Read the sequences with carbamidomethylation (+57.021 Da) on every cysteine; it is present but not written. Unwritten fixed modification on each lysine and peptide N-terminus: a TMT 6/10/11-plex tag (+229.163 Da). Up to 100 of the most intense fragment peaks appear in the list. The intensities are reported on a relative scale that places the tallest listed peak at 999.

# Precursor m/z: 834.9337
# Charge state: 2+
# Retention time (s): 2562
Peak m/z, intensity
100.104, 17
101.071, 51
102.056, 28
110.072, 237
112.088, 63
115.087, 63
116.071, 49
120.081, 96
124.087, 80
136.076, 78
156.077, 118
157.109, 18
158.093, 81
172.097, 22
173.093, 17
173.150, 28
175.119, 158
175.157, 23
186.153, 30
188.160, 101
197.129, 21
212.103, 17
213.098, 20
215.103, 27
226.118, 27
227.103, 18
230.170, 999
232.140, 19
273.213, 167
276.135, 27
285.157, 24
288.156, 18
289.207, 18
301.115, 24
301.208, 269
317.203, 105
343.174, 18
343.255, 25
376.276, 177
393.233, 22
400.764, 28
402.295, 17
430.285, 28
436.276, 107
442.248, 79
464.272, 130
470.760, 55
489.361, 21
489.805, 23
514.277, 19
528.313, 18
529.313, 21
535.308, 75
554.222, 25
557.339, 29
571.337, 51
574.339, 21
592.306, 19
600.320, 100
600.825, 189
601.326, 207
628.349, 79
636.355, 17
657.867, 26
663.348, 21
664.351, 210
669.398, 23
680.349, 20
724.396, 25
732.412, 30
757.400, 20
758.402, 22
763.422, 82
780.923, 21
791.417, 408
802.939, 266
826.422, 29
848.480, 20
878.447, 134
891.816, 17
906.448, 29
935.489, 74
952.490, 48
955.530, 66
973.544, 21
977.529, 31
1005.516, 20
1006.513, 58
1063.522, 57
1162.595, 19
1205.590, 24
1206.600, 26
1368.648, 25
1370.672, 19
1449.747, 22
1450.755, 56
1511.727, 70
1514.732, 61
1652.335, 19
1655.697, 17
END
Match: AYAEVDGQVFQGR
Match probability: 99%
Other contenders: none in contention
Mods: only the fixed ones; Monoisotopic mass: 1667.8470 Da; Precursor mass error: +3.5 ppm; Share of listed intensity explained: 51%; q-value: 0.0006; Species: Mus musculus; Observed mass: 1667.853 Da; Order not fixed by the main ion series: G7-Q8, F10-Q11
Annotated peaks:
y1 175.119
y2 232.140
y7 791.417
y8 906.448
y9 1005.516
y11 1205.590
y12 1368.648
b1 301.208
b2 464.272
b3 535.308
b4 664.351
b5 763.422
b6 878.447
b8 1063.522
b9 1162.595
y1-H2O 157.109
y1-NH3 158.093
y3-NH3 343.174
a1 273.213
a2 436.276
a4 636.355
precursor-NH3 2+ 826.422
GQV internal 285.157
DGQ internal 301.115
imm. Q 101.071
imm. E 102.056
imm. R-NH3 112.088
imm. F 120.081
imm. Y 136.076
intact tag 230.170
y11 isotope 1206.600

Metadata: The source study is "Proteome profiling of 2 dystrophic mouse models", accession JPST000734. In terms of species, the sample is from Mus musculus. Experimental condition: strain: C57BL/6 background; material: tibialis anterior muscle; health: mixed: healthy and Duchenne muscular dystrophy models; time: 16 weeks of age; multiplexed genotypes: wild type, mdx, mdx52 (3 mice each); fraction: IEF fraction 37. Enzymatic digestion was performed using trypsin. Instrument = Q Exactive; fragmentation = HCD.